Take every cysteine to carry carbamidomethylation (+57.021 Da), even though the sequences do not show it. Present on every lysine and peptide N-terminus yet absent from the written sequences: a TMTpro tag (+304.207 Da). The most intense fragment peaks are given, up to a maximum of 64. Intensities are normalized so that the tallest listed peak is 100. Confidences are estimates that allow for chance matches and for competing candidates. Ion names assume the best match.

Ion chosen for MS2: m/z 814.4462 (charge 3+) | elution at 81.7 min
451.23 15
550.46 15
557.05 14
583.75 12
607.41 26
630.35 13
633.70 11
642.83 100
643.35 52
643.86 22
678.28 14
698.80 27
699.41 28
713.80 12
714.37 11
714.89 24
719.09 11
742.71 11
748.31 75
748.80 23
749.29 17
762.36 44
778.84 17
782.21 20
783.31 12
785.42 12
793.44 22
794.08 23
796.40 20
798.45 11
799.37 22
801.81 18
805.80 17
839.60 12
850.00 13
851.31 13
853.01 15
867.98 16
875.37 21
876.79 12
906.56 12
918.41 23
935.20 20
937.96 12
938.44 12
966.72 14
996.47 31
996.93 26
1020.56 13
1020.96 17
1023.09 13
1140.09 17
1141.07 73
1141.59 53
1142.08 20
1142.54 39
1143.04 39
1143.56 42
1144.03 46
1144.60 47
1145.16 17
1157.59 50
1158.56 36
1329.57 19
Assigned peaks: 630.35: y5 | 1157.59: y10 | 1329.57: y12 +GD | 557.05: b7++ | 642.83: b9++ +GD | 678.28: b10++ +A | 714.37: b11++ +A | 906.56: b14++ +AQW | 1020.56: b16++ +VE | 799.37: y6-NH3 | 798.45: y6-H2O or b4-NH3 | 1158.56: y10 M+1
Best match: LQIRPAEGDAAAQWVEVQR, good
Chemical formula: C101[13C]7H174N30[15N]2O32
Error: +0.8 ppm
Share of listed intensity explained: 20%
Cleavages seen: 6 of 18
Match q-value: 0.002
Organism: Macaca mulatta
Measured neutral mass: 2440.317 Da

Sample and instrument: Organism(s): Macaca mulatta. Seminal fluid proteins digested on S-Trap micro with trypsin, labelled with TMTpro 18-plex in two plexes with pooled references; 2D reversed-phase fractionation (20 fractions), 140-min LC, Orbitrap Fusion SPS-MS3. Peptides were produced with trypsin as the protease. The peptides were measured on Orbitrap Fusion. Fragments were measured at unit resolution, so match them within 0.5 m/z.